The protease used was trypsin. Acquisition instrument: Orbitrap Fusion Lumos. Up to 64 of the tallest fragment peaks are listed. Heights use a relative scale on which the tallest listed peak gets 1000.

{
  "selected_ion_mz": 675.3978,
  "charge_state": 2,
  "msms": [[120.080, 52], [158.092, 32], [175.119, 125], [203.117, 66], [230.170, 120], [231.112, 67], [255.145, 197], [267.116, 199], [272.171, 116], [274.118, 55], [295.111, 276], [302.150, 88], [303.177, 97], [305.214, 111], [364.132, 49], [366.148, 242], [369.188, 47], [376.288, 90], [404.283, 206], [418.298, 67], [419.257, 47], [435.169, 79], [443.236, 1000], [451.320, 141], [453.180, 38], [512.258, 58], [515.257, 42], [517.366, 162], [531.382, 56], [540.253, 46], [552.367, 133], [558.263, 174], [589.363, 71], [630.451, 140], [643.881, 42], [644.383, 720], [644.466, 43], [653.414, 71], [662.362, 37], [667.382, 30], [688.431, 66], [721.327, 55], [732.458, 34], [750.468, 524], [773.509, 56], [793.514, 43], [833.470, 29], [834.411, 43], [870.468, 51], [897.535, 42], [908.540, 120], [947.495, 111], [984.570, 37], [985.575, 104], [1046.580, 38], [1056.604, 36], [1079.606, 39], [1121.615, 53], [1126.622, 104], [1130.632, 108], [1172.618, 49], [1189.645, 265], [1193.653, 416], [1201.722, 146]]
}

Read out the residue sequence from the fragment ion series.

With m/z 675.3978 and charge 2+, the precursor has a neutral mass of 1348.781 Da.

y series, read from the C-terminus, beginning at water plus a proton (19.018):
y1 175.119: +156.101 = R
y2 272.171: +97.052 = P
y4 443.236: +171.065 = possibly G + N
From the end of the y ladder to the whole peptide (MH+): 906.55 = an unresolved gap

Take a proton (1.007) as the start and read the b series from the N-terminus:
b1 404.283: +403.276 = V with the terminal +304.21
b2 517.366: +113.083 = L/I
b3 630.451: +113.085 = L/I
b4 793.514: +163.063 = Y

Between the cleavages of b 793.514 and y 443.236, by the precursor mass: 114.05 = N

Combined: [TMTpro]-VLLYN<gap 171.065>PR. These steps give only the mass of each gap. Leu and Ile weigh the same, so both are written L.

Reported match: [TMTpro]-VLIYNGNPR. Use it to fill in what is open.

The gap of 171.065 is GN, calculated 171.064.
Whole peptide: calculated 1348.779 Da, measured 1348.781.

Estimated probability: 99%
Fragment annotation:
* 175.12 = y1
* 272.17 = y2
* 443.24 = y4
* 404.28 = b1
* 517.37 = b2
* 630.45 = b3
* 793.51 = b4
* 158.09 = y1-NH3
* 255.15 = y2-NH3
* 369.19 = y3-NH3
* 540.25 = y5-NH3
* 376.29 = a1
* 305.21 = tag ion